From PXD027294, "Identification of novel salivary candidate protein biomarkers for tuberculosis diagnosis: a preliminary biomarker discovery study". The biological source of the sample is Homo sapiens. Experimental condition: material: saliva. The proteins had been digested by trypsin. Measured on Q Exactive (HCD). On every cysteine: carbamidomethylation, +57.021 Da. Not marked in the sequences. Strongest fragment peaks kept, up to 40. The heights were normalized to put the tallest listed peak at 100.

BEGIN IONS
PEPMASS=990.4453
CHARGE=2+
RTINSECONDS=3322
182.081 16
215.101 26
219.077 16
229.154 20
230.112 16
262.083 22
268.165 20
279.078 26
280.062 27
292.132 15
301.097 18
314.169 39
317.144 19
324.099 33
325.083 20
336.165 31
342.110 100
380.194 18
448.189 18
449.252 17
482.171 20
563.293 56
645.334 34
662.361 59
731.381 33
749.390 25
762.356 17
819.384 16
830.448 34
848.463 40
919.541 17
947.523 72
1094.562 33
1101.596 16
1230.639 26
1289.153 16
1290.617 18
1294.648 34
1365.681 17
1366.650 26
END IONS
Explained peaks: 182.08 is y(1) +Y, 342.11 is y(2) +C, 336.17 is b(3) +PTH, 449.25 is b(4) +I, 563.29 is b(5) +N, 662.36 is b(6) +V, 749.39 is b(7) +S, 848.46 is b(8) +V, 947.52 is b(9) +V, 1094.56 is b(10) +M[Oxidation], 1294.65 is b(12) +AE, 1365.68 is b(13) +A, 324.10 is y(2)-H2O, 482.17 is y(4)-H2O, 645.33 is b(6)-NH3, 731.38 is b(7)-H2O, 830.45 is b(8)-H2O, 1101.60 is b(11)-CH4SO, 1230.64 is b(12)-CH4SO, 219.08 is internal M[Oxidation]A, 262.08 is internal TC
Sequence: PTHINVSVVM[Oxidation]AEADGTCY
Estimated probability: 0.98
Modified residues: oxidation on M10 | Calculated monoisotopic mass: 1978.8765 Da | Precursor mass error: -0.2 ppm | Bond coverage: 12 of 17 | From protein: Immunoglobulin alpha-2 heavy chain (P0DOX2) | Residues: 438-455 | Species: Homo sapiens | Observed mass: 1978.876 Da | Residues the ladder does not order: P1-H3, A11-E12, D14-T16